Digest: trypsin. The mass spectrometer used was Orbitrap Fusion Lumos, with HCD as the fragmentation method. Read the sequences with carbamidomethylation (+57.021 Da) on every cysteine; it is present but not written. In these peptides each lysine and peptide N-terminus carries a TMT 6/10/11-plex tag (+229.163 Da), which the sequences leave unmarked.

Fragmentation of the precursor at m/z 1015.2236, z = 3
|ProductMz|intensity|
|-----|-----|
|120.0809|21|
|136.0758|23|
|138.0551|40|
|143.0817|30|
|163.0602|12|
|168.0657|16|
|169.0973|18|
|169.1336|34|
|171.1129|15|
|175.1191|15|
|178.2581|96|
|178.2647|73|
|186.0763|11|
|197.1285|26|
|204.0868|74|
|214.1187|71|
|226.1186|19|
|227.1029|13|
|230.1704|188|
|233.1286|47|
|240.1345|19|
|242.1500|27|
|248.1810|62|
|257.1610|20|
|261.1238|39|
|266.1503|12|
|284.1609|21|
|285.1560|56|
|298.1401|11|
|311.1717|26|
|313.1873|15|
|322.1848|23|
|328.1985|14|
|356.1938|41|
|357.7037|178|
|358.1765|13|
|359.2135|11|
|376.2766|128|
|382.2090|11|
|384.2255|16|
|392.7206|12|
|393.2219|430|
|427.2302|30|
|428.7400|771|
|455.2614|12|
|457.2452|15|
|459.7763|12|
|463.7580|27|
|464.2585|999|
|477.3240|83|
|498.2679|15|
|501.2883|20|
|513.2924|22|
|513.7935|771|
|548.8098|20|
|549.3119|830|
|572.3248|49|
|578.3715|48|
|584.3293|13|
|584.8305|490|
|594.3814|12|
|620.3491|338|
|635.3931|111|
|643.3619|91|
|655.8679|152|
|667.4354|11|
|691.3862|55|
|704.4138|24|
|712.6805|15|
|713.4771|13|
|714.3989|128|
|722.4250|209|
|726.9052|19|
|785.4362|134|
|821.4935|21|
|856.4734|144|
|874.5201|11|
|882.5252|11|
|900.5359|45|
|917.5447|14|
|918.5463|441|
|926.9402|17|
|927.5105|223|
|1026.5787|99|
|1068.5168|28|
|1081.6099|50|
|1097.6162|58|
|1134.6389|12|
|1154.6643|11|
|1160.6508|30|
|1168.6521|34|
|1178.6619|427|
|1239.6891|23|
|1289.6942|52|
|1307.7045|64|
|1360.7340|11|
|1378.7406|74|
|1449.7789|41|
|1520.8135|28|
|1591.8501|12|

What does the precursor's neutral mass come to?
The value is 3042.649 Da, the product of (m/z − 1.00728) and 3.

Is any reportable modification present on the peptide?
The answer is no.

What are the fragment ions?
y1 376.2766
y2 477.3240
y3 578.3715
y4 635.3931
y5 722.4250
y6 821.4935
y7 918.5463
y7^2+ 459.7763
y8 1081.6099
y9 1178.6619
y10 1307.7045
y11 1378.7406
y12 1449.7789
y13 1520.8135
y14 1591.8501
b1 359.2135
b3 501.2883
b4 572.3248
b5 643.3619
b6 714.3989
b7 785.4362
b8 856.4734
b9 927.5105
b10 1026.5787
b11 1097.6162
b12 1168.6521
b13 1239.6891
y5-18 704.4138
y7-18 900.5359
y9-18 1160.6508
y10-18 1289.6942
y11-18 1360.7340
int. AAA 214.1187
int. AAV 242.1500
int. PVS-18 266.1503
int. PVS 284.1609
int. AAAA 285.1560
int. AEP 298.1401
int. AAAV 313.1873
int. PYP 358.1765
int. PYPV 457.2452
immonium Y 136.0758
whole tag 230.1704

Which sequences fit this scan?
EAAAAAAAAVAAAAAAAAAAEPYPVSGTTK [almost certain, 99%]

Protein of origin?
RNA demethylase ALKBH5 (Alkbh5, A0A8C2LLG2), residues 29 to 58.

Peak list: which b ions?
b1, b3, b4, b5, b6, b7, b8, b9, b10, b11, b12 and b13.